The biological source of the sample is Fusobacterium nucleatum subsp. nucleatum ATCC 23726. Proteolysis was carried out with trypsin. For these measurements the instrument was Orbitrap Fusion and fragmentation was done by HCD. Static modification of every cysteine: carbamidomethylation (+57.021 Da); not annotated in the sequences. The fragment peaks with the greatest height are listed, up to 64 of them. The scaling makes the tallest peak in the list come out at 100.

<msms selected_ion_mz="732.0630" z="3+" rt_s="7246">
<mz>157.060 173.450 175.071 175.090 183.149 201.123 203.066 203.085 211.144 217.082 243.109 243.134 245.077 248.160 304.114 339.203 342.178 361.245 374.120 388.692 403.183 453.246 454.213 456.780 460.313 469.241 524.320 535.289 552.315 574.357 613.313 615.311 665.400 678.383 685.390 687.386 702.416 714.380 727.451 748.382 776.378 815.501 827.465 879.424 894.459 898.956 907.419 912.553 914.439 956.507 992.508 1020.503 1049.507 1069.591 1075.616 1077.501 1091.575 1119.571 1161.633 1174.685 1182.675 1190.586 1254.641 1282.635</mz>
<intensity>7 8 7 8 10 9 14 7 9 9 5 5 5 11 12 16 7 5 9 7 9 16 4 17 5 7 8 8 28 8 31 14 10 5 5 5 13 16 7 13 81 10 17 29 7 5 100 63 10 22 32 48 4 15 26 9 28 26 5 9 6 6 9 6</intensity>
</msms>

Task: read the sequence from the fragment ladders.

From precursor m/z 732.0630 and charge 3+, the neutral mass comes to 2193.167 Da.

y series, C-terminal residue first, counted from water plus a proton (19.018):
y2 248.160: +229.142 = a gap that may be K + T (this step gives no order)
y3 361.245: +113.085 = L/I
y4 460.313: +99.068 = V
y5 574.357: +114.044 = N
y6 702.416: +128.059 = Q
y7 815.501: +113.085 = L/I
y8 912.553: +97.052 = P
y9 1075.616: +163.063 = Y
y10 1174.685: +99.069 = V
Spacing between the final y ion and MH+: 1019.49 = a gap, not read here

b ions, from the N-terminus, starting at a proton (1.007):
b? 613.313: +612.306 = a gap, not read here
b? 776.378: +163.065 = Y
b? 907.419: +131.041 = M
b? 1020.503: +113.084 = L/I
b? 1119.571: +99.068 = V
b? 1282.635: +163.064 = Y

Combined: (612.306 Da)YMLVYPLQNVL(229.142 Da). These steps give only the mass of each gap. L stands for leucine or isoleucine, which have the same mass.

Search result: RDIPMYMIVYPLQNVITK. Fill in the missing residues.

RDIPM accounts for the 612.306 gap (calc. 612.305).
TK accounts for the 229.142 gap (calc. 229.143).
The peptide's calculated mass is 2193.169 Da.

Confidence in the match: 0.99
Interpreted peaks: 183.149 = internal-IP-28 | 211.144 = internal-IP | 243.109 = internal-QN | 248.160 = y2 | 339.203 = internal-PLQ | 342.178 = internal-QNV | 361.245 = y3 | 388.692 = b6^2+ | 453.246 = internal-PLQN | 454.213 = b7^2+ | 456.780 = y8^2+ | 460.313 = y4 | 552.315 = internal-PLQNV | 574.357 = y5 | 613.313 = b5 | 665.400 = internal-PLQNVI | 685.390 = y6-17 | 702.416 = y6 | 748.382 = a6 | 776.378 = b6 | 815.501 = y7 | 879.424 = a7 | 907.419 = b7 | 912.553 = y8 | 992.508 = a8 | 1020.503 = b8 | 1075.616 = y9 | 1091.575 = a9 | 1119.571 = b9 | 1174.685 = y10 | 1254.641 = a10 | 1282.635 = b10